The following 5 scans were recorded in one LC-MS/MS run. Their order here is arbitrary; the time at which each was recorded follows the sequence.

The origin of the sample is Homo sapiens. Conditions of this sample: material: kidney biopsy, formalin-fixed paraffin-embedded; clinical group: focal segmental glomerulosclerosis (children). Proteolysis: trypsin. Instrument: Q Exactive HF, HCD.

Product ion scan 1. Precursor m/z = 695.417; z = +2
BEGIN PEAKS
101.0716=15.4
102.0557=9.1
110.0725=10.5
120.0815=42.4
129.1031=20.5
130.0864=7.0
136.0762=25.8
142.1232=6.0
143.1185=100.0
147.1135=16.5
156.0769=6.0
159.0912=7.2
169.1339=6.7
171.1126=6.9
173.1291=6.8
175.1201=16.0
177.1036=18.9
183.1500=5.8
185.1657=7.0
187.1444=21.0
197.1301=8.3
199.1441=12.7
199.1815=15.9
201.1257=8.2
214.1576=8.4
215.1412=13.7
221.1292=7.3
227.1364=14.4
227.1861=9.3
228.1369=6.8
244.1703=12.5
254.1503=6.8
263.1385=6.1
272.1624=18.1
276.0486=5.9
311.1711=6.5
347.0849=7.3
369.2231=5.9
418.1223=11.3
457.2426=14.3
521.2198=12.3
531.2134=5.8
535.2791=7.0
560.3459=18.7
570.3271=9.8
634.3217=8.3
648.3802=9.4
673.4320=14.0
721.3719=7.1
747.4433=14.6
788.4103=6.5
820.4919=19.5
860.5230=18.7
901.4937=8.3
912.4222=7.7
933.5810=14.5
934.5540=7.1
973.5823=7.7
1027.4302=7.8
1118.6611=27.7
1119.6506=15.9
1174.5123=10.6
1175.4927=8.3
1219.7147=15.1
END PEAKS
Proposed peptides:
* (+57.02)-LTGQLFLGGSIVK - 0.85
Annotated peaks:
BEGIN PEAKS
101.0716=15.4 [immonium Q]
102.0557=9.1 [?]
110.0725=10.5 [?]
120.0815=42.4 [immonium F]
129.1031=20.5 [y1-H2O]
130.0864=7.0 [y1-NH3]
136.0762=25.8 [?]
142.1232=6.0 [?]
143.1185=100.0 [a1]
147.1135=16.5 [y1]
156.0769=6.0 [?]
159.0912=7.2 [?]
169.1339=6.7 [?]
171.1126=6.9 [b1]
173.1291=6.8 [int. SI-CO]
175.1201=16.0 [?]
177.1036=18.9 [?]
183.1500=5.8 [?]
185.1657=7.0 [?]
187.1444=21.0 [?]
197.1301=8.3 [?]
199.1441=12.7 [?]
199.1815=15.9 [?]
201.1257=8.2 [int. SI]
214.1576=8.4 [?]
215.1412=13.7 [?]
221.1292=7.3 [?]
227.1364=14.4 [?]
227.1861=9.3 [?]
228.1369=6.8 [int. LGG]
244.1703=12.5 [a2]
254.1503=6.8 [b2-H2O]
263.1385=6.1 [?]
272.1624=18.1 [b2]
276.0486=5.9 [?]
311.1711=6.5 [b3-H2O]
347.0849=7.3 [?]
369.2231=5.9 [?]
418.1223=11.3 [?]
457.2426=14.3 [b4]
521.2198=12.3 [?]
531.2134=5.8 [?]
535.2791=7.0 [?]
560.3459=18.7 [y6]
570.3271=9.8 [b5]
634.3217=8.3 [?]
648.3802=9.4 [?]
673.4320=14.0 [y7]
721.3719=7.1 [?]
747.4433=14.6 [?]
788.4103=6.5 [?]
820.4919=19.5 [y8]
860.5230=18.7 [?]
901.4937=8.3 [?]
912.4222=7.7 [?]
933.5810=14.5 [y9]
934.5540=7.1 [?]
973.5823=7.7 [?]
1027.4302=7.8 [?]
1118.6611=27.7 [y11]
1119.6506=15.9 [?]
1174.5123=10.6 [?]
1175.4927=8.3 [?]
1219.7147=15.1 [y12]
END PEAKS
tR = 49.7 min

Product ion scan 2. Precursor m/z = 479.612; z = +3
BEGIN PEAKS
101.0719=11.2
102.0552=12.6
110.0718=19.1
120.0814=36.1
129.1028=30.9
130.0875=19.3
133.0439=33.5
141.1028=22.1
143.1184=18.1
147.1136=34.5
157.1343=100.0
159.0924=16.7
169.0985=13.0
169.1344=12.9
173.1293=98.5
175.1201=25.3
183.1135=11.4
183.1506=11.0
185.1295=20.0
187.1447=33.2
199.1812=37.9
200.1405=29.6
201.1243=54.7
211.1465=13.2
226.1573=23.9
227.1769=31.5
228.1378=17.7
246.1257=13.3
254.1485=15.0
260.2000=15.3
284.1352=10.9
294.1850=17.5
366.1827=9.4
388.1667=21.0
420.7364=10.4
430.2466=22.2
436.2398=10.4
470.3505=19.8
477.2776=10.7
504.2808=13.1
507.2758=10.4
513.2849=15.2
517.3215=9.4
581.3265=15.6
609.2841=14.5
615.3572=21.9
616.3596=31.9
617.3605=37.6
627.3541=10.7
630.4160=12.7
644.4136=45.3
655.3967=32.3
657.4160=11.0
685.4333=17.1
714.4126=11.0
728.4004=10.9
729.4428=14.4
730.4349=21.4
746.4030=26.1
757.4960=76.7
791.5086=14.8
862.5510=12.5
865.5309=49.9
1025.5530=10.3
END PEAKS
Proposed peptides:
* AINLC(+57.02)PLPKPWK - 0.99
Annotated peaks:
BEGIN PEAKS
101.0719=11.2 [?]
102.0552=12.6 [?]
110.0718=19.1 [?]
120.0814=36.1 [?]
129.1028=30.9 [y1-H2O]
130.0875=19.3 [y1-NH3]
133.0439=33.5 [immonium C(cam)]
141.1028=22.1 [?]
143.1184=18.1 [?]
147.1136=34.5 [y1]
157.1343=100.0 [a2]
159.0924=16.7 [immonium W]
169.0985=13.0 [?]
169.1344=12.9 [?]
173.1293=98.5 [?]
175.1201=25.3 [?]
183.1135=11.4 [?]
183.1506=11.0 [?]
185.1295=20.0 [b2]
187.1447=33.2 [?]
199.1812=37.9 [?]
200.1405=29.6 [?]
201.1243=54.7 [?]
211.1465=13.2 [?]
226.1573=23.9 [?]
227.1769=31.5 [?]
228.1378=17.7 [?]
246.1257=13.3 [?]
254.1485=15.0 [?]
260.2000=15.3 [?]
284.1352=10.9 [?]
294.1850=17.5 [?]
366.1827=9.4 [?]
388.1667=21.0 [int. NLC(+57.02)]
420.7364=10.4 [?]
430.2466=22.2 [y3]
436.2398=10.4 [?]
470.3505=19.8 [?]
477.2776=10.7 [?]
504.2808=13.1 [?]
507.2758=10.4 [?]
513.2849=15.2 [y8 2+]
517.3215=9.4 [?]
581.3265=15.6 [?]
609.2841=14.5 [?]
615.3572=21.9 [?]
616.3596=31.9 [?]
617.3605=37.6 [?]
627.3541=10.7 [?]
630.4160=12.7 [?]
644.4136=45.3 [?]
655.3967=32.3 [y5]
657.4160=11.0 [?]
685.4333=17.1 [?]
714.4126=11.0 [?]
728.4004=10.9 [?]
729.4428=14.4 [?]
730.4349=21.4 [?]
746.4030=26.1 [?]
757.4960=76.7 [?]
791.5086=14.8 [?]
862.5510=12.5 [?]
865.5309=49.9 [y7]
1025.5530=10.3 [y8]
END PEAKS
tR = 34.8 min

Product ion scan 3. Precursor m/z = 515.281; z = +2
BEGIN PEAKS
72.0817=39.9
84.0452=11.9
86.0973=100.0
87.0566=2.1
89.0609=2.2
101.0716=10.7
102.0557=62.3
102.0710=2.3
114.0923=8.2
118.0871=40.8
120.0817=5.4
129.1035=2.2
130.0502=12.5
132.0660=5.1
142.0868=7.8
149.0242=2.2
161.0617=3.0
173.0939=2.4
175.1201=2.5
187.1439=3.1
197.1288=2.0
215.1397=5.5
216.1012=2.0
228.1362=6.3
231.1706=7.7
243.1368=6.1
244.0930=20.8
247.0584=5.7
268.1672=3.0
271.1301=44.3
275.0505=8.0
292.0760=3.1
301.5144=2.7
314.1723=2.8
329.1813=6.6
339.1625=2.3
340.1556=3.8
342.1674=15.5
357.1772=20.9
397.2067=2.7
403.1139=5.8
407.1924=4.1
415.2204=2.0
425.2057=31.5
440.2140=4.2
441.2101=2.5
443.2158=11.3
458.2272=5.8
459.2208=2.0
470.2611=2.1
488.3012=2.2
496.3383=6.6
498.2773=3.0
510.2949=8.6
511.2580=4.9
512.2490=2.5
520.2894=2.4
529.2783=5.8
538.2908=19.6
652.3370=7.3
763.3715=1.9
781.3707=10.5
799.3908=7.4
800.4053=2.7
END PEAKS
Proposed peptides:
* (+27.99)-LEATINELV - 0.90
Annotated peaks:
BEGIN PEAKS
72.0817=39.9 [immonium V]
84.0452=11.9 [immonium E-H2O]
86.0973=100.0 [immonium L/I]
87.0566=2.1 [immonium N]
89.0609=2.2 [?]
101.0716=10.7 [?]
102.0557=62.3 [immonium E]
102.0710=2.3 [?]
114.0923=8.2 [a1]
118.0871=40.8 [y1]
120.0817=5.4 [?]
129.1035=2.2 [?]
130.0502=12.5 [?]
132.0660=5.1 [?]
142.0868=7.8 [b1]
149.0242=2.2 [?]
161.0617=3.0 [?]
173.0939=2.4 [int. AT]
175.1201=2.5 [?]
187.1439=3.1 [int. TI-CO]
197.1288=2.0 [int. TI-H2O]
215.1397=5.5 [int. TI]
216.1012=2.0 [?]
228.1362=6.3 [int. IN]
231.1706=7.7 [y2]
243.1368=6.1 [a2]
244.0930=20.8 [int. NE]
247.0584=5.7 [?]
268.1672=3.0 [?]
271.1301=44.3 [b2]
275.0505=8.0 [?]
292.0760=3.1 [?]
301.5144=2.7 [?]
314.1723=2.8 [a3]
329.1813=6.6 [int. TIN]
339.1625=2.3 [?]
340.1556=3.8 [?]
342.1674=15.5 [b3]
357.1772=20.9 [int. INE]
397.2067=2.7 [?]
403.1139=5.8 [?]
407.1924=4.1 [?]
415.2204=2.0 [a4]
425.2057=31.5 [b4-H2O]
440.2140=4.2 [?]
441.2101=2.5 [?]
443.2158=11.3 [b4]
458.2272=5.8 [int. TINE]
459.2208=2.0 [?]
470.2611=2.1 [int. INEL]
488.3012=2.2 [?]
496.3383=6.6 [?]
498.2773=3.0 [?]
510.2949=8.6 [?]
511.2580=4.9 [?]
512.2490=2.5 [?]
520.2894=2.4 [?]
529.2783=5.8 [?]
538.2908=19.6 [b5-H2O]
652.3370=7.3 [b6-H2O]
763.3715=1.9 [?]
781.3707=10.5 [b7-H2O]
799.3908=7.4 [b7]
800.4053=2.7 [?]
END PEAKS
tR = 72.8 min

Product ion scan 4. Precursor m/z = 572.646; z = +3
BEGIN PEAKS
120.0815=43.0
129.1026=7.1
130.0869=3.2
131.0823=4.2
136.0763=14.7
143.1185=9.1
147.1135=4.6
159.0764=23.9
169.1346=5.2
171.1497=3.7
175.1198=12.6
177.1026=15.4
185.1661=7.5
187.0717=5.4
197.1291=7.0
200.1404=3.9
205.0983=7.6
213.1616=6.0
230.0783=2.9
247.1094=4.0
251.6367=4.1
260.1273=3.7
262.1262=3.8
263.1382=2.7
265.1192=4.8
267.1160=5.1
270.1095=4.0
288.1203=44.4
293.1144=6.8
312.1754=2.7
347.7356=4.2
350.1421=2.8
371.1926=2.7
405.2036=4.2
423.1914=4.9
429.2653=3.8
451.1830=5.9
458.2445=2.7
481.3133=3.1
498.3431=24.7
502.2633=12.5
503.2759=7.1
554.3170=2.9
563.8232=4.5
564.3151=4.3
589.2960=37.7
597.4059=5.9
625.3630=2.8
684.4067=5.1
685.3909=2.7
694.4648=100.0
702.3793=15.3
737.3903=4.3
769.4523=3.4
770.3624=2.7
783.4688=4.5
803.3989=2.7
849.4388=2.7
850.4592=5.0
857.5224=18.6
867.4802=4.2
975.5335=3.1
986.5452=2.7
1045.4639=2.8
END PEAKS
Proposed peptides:
* IVINNAAGNFISPTER - 0.99
Annotated peaks:
BEGIN PEAKS
120.0815=43.0 [immonium F]
129.1026=7.1 [?]
130.0869=3.2 [?]
131.0823=4.2 [?]
136.0763=14.7 [?]
143.1185=9.1 [?]
147.1135=4.6 [?]
159.0764=23.9 [?]
169.1346=5.2 [?]
171.1497=3.7 [?]
175.1198=12.6 [y1]
177.1026=15.4 [?]
185.1661=7.5 [a2]
187.0717=5.4 [?]
197.1291=7.0 [?]
200.1404=3.9 [?]
205.0983=7.6 [?]
213.1616=6.0 [b2]
230.0783=2.9 [?]
247.1094=4.0 [?]
251.6367=4.1 [y4 2+]
260.1273=3.7 [?]
262.1262=3.8 [?]
263.1382=2.7 [?]
265.1192=4.8 [?]
267.1160=5.1 [?]
270.1095=4.0 [?]
288.1203=44.4 [?]
293.1144=6.8 [?]
312.1754=2.7 [?]
347.7356=4.2 [?]
350.1421=2.8 [?]
371.1926=2.7 [?]
405.2036=4.2 [y3]
423.1914=4.9 [?]
429.2653=3.8 [?]
451.1830=5.9 [?]
458.2445=2.7 [?]
481.3133=3.1 [?]
498.3431=24.7 [?]
502.2633=12.5 [y4]
503.2759=7.1 [?]
554.3170=2.9 [?]
563.8232=4.5 [?]
564.3151=4.3 [?]
589.2960=37.7 [y5]
597.4059=5.9 [?]
625.3630=2.8 [b6]
684.4067=5.1 [?]
685.3909=2.7 [?]
694.4648=100.0 [?]
702.3793=15.3 [y6]
737.3903=4.3 [?]
769.4523=3.4 [?]
770.3624=2.7 [?]
783.4688=4.5 [?]
803.3989=2.7 [?]
849.4388=2.7 [y7]
850.4592=5.0 [?]
857.5224=18.6 [?]
867.4802=4.2 [b9]
975.5335=3.1 [?]
986.5452=2.7 [?]
1045.4639=2.8 [?]
END PEAKS
tR = 33.3 min

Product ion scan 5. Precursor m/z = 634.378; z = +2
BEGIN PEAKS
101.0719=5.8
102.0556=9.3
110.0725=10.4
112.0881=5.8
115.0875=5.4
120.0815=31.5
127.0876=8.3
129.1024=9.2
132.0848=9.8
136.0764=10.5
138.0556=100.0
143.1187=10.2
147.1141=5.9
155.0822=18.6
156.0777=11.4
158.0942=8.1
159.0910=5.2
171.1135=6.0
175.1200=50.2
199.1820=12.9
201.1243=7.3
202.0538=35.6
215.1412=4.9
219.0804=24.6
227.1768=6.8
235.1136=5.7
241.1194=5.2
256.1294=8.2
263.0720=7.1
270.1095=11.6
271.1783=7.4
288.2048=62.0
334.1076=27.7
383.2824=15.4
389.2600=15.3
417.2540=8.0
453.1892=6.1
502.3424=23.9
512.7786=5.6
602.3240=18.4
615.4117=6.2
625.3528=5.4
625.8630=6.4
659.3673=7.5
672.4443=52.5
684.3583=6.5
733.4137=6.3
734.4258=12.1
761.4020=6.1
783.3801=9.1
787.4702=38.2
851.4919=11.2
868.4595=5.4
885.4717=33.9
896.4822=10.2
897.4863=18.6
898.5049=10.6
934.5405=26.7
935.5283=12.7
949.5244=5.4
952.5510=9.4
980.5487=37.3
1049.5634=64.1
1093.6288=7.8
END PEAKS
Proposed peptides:
* LLRPELEELR - 0.99
Annotated peaks:
BEGIN PEAKS
101.0719=5.8 [?]
102.0556=9.3 [immonium E]
110.0725=10.4 [?]
112.0881=5.8 [immonium R-NH3]
115.0875=5.4 [?]
120.0815=31.5 [?]
127.0876=8.3 [?]
129.1024=9.2 [?]
132.0848=9.8 [?]
136.0764=10.5 [?]
138.0556=100.0 [?]
143.1187=10.2 [?]
147.1141=5.9 [?]
155.0822=18.6 [?]
156.0777=11.4 [?]
158.0942=8.1 [y1-NH3]
159.0910=5.2 [?]
171.1135=6.0 [?]
175.1200=50.2 [y1]
199.1820=12.9 [a2]
201.1243=7.3 [?]
202.0538=35.6 [?]
215.1412=4.9 [?]
219.0804=24.6 [?]
227.1768=6.8 [b2]
235.1136=5.7 [?]
241.1194=5.2 [?]
256.1294=8.2 [?]
263.0720=7.1 [?]
270.1095=11.6 [?]
271.1783=7.4 [y2-NH3]
288.2048=62.0 [y2]
334.1076=27.7 [?]
383.2824=15.4 [b3]
389.2600=15.3 [?]
417.2540=8.0 [b7-H2O 2+]
453.1892=6.1 [?]
502.3424=23.9 [?]
512.7786=5.6 [y8-NH3 2+]
602.3240=18.4 [?]
615.4117=6.2 [?]
625.3528=5.4 [?]
625.8630=6.4 [precursor-NH3 2+]
659.3673=7.5 [?]
672.4443=52.5 [?]
684.3583=6.5 [?]
733.4137=6.3 [?]
734.4258=12.1 [?]
761.4020=6.1 [?]
783.3801=9.1 [?]
787.4702=38.2 [?]
851.4919=11.2 [?]
868.4595=5.4 [?]
885.4717=33.9 [y7]
896.4822=10.2 [?]
897.4863=18.6 [?]
898.5049=10.6 [?]
934.5405=26.7 [?]
935.5283=12.7 [?]
949.5244=5.4 [?]
952.5510=9.4 [a8]
980.5487=37.3 [b8]
1049.5634=64.1 [?]
1093.6288=7.8 [b9]
END PEAKS
tR = 43.4 min